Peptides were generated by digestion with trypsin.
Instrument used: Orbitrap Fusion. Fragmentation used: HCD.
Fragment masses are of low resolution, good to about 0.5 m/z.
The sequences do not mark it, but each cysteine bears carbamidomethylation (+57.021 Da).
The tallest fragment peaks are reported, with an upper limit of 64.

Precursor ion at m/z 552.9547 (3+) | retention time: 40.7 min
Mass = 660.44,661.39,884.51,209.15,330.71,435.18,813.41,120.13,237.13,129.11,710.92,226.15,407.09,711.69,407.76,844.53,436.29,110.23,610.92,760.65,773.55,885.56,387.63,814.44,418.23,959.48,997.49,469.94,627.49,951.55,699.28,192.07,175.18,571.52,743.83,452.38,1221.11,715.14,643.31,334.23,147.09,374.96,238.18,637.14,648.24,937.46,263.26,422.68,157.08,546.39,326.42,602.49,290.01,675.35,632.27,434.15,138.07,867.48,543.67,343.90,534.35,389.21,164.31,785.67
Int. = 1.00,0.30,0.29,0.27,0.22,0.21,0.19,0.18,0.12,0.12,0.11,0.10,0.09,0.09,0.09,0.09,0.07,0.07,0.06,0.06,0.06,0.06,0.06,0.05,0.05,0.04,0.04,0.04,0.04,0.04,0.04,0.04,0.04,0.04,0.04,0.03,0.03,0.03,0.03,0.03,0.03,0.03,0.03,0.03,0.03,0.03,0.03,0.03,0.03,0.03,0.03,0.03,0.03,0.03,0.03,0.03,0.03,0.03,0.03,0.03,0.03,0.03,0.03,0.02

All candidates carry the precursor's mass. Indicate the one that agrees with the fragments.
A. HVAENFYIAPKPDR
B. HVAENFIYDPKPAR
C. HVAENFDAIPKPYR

(C)
Matched b and y ions by option: 11 for A, 8 for B and 19 for C.

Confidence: very strong
Identified fragments: {"120.13": "imm(F)", "175.18": "y1", "209.15": "a2", "237.13": "b2", "330.71": "y5²⁺", "407.09": "b7²⁺", "418.23": "y3-NH3", "435.18": "y3", "436.29": "y3 iso1", "534.35": "b5-NH3", "546.39": "y4-NH3", "610.92": "y10²⁺", "660.44": "y5", "661.39": "y5 iso1", "675.35": "y11²⁺", "710.92": "y12²⁺", "760.65": "y13²⁺", "773.55": "y6", "813.41": "b7", "814.44": "b7 iso1", "844.53": "y7", "884.51": "b8", "885.56": "b8 iso1", "959.48": "y8", "997.49": "b9"}